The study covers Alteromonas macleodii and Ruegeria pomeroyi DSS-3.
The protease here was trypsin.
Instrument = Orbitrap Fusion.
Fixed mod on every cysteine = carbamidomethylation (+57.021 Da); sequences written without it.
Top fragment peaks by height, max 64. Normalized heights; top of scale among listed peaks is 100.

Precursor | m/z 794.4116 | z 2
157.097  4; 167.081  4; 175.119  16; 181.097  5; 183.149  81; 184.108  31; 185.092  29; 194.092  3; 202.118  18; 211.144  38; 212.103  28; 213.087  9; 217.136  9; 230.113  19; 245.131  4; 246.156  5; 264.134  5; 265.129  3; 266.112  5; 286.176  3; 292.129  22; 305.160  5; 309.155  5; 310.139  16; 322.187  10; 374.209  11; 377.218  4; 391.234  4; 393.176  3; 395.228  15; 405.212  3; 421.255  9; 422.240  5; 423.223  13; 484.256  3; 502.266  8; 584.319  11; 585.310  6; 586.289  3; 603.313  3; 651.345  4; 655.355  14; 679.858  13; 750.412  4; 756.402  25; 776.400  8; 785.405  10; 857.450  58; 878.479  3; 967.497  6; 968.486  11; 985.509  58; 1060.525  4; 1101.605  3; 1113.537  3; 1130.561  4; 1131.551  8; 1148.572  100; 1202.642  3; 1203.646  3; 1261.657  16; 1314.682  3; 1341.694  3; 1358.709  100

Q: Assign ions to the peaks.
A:
| m/z | ion |
|---|---|
| 175.119 | y(1) |
| 322.187 | y(2) |
| 421.255 | y(3) |
| 584.319 | y(4) |
| 655.355 | y(5) |
| 756.402 | y(6) |
| 857.450 | y(7) |
| 985.509 | y(8) |
| 1148.572 | y(9) |
| 1261.657 | y(10) |
| 1358.709 | y(11) |
| 679.858 | y(11)++ |
| 230.113 | b(2) |
| 603.313 | b(5) |
| 305.160 | y(2)-NH3 |
| 967.497 | y(8)-H2O |
| 968.486 | y(8)-NH3 |
| 484.256 | y(8)-H2O++ |
| 1130.561 | y(9)-H2O |
| 1131.551 | y(9)-NH3 |
| 212.103 | b(2)-H2O |
| 213.087 | b(2)-NH3 |
| 309.155 | b(3)-H2O |
| 310.139 | b(3)-NH3 |
| 422.240 | b(4)-H2O |
| 423.223 | b(4)-NH3 |
| 586.289 | b(5)-NH3 |
| 202.118 | a(2) |
| 785.405 | prec-H2O++ |
| 183.149 | int(PI-CO) |
| 211.144 | int(PI) |
| 264.134 | int(YQ-CO) |
| 292.129 | int(YQ) |
| 374.209 | int(PIY) |
| 393.176 | int(YQT) |
| 405.212 | int(IYQ) |
| 502.266 | int(PIYQ) |

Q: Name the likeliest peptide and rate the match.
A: {"QTPIYQTTAYVFR": 0.99}

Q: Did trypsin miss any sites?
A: No missed sites.